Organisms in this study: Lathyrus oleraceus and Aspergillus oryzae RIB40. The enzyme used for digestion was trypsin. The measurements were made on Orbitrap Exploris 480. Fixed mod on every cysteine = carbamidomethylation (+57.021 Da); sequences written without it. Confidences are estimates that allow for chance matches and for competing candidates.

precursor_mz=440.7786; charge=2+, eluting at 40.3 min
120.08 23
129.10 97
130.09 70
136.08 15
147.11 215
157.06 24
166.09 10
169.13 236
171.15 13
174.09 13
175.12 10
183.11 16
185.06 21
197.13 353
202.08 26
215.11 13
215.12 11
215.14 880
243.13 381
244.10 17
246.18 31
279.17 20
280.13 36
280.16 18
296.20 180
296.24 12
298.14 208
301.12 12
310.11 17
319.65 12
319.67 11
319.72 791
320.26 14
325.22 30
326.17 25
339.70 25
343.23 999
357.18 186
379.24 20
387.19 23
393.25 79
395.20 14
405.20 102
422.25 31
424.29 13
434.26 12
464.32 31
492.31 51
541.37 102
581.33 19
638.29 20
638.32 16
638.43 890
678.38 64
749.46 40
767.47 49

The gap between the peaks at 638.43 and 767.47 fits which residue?
The gap is 129.04, which matches glutamate (E), residue mass 129.04.

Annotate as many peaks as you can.
m/z 147.11: y1
m/z 246.18: y2
m/z 343.23: y3
m/z 541.37: y5
m/z 638.43: y6
m/z 319.72: y6^2
m/z 767.47: y7
m/z 243.13: b2
m/z 129.10: y1-H2O
m/z 130.09: y1-NH3
m/z 325.22: y3-H2O
m/z 424.29: y4-H2O
m/z 749.46: y7-H2O
m/z 215.14: a2
m/z 169.13: int PV-CO
m/z 197.13: int PV
m/z 296.20: int PVV
m/z 326.17: int EPV
m/z 393.25: int PVVP

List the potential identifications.
1. IEPVVPVK (very high)

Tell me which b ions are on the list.
b2.

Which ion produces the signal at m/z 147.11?
m/z 147.11 is labelled y1, which refers to the last residue (K), charge 1+.

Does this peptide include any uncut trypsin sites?
No missed cleavages.